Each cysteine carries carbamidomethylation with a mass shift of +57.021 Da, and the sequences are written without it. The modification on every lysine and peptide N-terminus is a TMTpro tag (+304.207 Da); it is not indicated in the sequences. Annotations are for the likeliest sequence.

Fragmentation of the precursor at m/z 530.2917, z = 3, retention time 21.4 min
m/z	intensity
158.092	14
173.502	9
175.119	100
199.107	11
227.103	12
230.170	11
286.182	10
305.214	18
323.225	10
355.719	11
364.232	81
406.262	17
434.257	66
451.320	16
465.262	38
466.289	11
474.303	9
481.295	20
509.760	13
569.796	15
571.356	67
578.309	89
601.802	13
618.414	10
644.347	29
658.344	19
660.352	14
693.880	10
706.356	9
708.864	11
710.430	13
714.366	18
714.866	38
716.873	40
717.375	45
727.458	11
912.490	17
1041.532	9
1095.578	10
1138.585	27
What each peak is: 175.119 = y1 | 474.303 = y4 | 571.356 = y5 | 286.182 = y5(2+) | 727.458 = y6 | 364.232 = y6(2+) | 465.262 = y8(2+) | 578.309 = y10(2+) | 434.257 = b1 | 660.352 = b3 | 509.760 = b6(2+) | 601.802 = b8(2+) | 658.344 = b9(2+) | 158.092 = y1-NH3 | 710.430 = y6-NH3 | 355.719 = y6-NH3(2+) | 912.490 = y8-NH3 | 1041.532 = y9-NH3 | 1138.585 = y10-NH3 | 569.796 = y10-NH3(2+) | 406.262 = a1 | 199.107 = int PE-CO | 227.103 = int PE | 305.214 = intact tag
Rank 1: EPESDRPSLVR
Probability correct: 99%
Alternative assignments: none in contention
Modifications: only the fixed ones | Formula: C61[13C]7H114N18[15N]2O23 | Theoretical neutral mass: 1587.8541 Da | Error: -0.5 ppm | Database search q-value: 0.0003 | Protein match: Eukaryotic translation initiation factor 4E nuclear import factor 1 (Eif4enif1, A0A8I6A9M0) | Location: 105-115 | Organism: Rattus norvegicus | Observed mass: 1587.853 Da | Residues whose order the peaks leave open: P2-E3, S4-D5

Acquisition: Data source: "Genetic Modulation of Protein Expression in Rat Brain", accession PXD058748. The sample derives from Rattus norvegicus. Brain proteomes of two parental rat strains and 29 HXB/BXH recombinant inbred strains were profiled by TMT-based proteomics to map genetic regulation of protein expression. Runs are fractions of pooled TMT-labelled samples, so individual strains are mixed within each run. Conditions of this sample: material: whole brain. enzyme=trypsin. MS2 spectra: HCD, acquired on Orbitrap Fusion.